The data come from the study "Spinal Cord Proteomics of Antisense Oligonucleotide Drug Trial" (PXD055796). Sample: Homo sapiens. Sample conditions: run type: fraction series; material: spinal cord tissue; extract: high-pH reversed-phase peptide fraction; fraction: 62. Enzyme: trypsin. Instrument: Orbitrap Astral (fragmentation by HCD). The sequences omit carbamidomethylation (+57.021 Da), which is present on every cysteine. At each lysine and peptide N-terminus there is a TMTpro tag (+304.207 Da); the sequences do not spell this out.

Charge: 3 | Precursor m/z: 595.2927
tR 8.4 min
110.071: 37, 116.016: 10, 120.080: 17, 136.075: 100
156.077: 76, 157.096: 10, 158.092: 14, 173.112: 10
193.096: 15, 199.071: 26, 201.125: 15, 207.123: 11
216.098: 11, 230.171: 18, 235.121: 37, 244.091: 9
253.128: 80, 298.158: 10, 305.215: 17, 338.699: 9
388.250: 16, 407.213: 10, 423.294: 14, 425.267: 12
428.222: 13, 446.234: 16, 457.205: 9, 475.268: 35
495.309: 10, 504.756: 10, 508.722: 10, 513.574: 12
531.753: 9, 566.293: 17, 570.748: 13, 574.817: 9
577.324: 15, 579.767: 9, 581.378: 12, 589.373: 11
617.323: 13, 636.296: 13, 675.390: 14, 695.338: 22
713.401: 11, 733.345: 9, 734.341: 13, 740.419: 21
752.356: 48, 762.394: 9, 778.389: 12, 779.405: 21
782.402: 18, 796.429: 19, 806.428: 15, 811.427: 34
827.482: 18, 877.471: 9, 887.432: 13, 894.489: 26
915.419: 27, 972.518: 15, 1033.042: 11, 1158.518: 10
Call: TCEGYNEIIFPH
Certainty: almost certain, 99%
Formula: C74[13C]7H119N17[15N]2O24S
Theoretical neutral mass: 1782.8572 Da
Precursor error: -0.5 ppm
Bond coverage: 7 of 11
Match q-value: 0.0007
Protein's organism: Homo sapiens
Peptide ends: one end was not made by the enzyme
Order taken from the database: T1-C2, N6-E7, I8-F10
Labelled peaks:
110.071: 37 "immonium H", 116.016: 10 "unknown", 120.080: 17 "immonium F", 136.075: 100 "immonium Y"
156.077: 76 "y1", 157.096: 10 "unknown", 158.092: 14 "unknown", 173.112: 10 "unknown"
193.096: 15 "unknown", 199.071: 26 "unknown", 201.125: 15 "unknown", 207.123: 11 "unknown"
216.098: 11 "unknown", 230.171: 18 "unknown", 235.121: 37 "y2-H2O", 244.091: 9 "unknown"
253.128: 80 "y2", 298.158: 10 "unknown", 305.215: 17 "whole tag", 338.699: 9 "unknown"
388.250: 16 "unknown", 407.213: 10 "unknown", 423.294: 14 "unknown", 425.267: 12 "unknown"
428.222: 13 "unknown", 446.234: 16 "unknown", 457.205: 9 "unknown", 475.268: 35 "unknown"
495.309: 10 "unknown", 504.756: 10 "unknown", 508.722: 10 "unknown", 513.574: 12 "unknown"
531.753: 9 "unknown", 566.293: 17 "b2", 570.748: 13 "unknown", 574.817: 9 "unknown"
577.324: 15 "unknown", 579.767: 9 "unknown", 581.378: 12 "unknown", 589.373: 11 "unknown"
617.323: 13 "unknown", 636.296: 13 "unknown", 675.390: 14 "unknown", 695.338: 22 "b3"
713.401: 11 "unknown", 733.345: 9 "unknown", 734.341: 13 "b4-H2O", 740.419: 21 "unknown"
752.356: 48 "b4", 762.394: 9 "unknown", 778.389: 12 "unknown", 779.405: 21 "unknown"
782.402: 18 "unknown", 796.429: 19 "unknown", 806.428: 15 "unknown", 811.427: 34 "unknown"
827.482: 18 "unknown", 877.471: 9 "unknown", 887.432: 13 "a5", 894.489: 26 "unknown"
915.419: 27 "b5", 972.518: 15 "unknown", 1033.042: 11 "unknown", 1158.518: 10 "b7"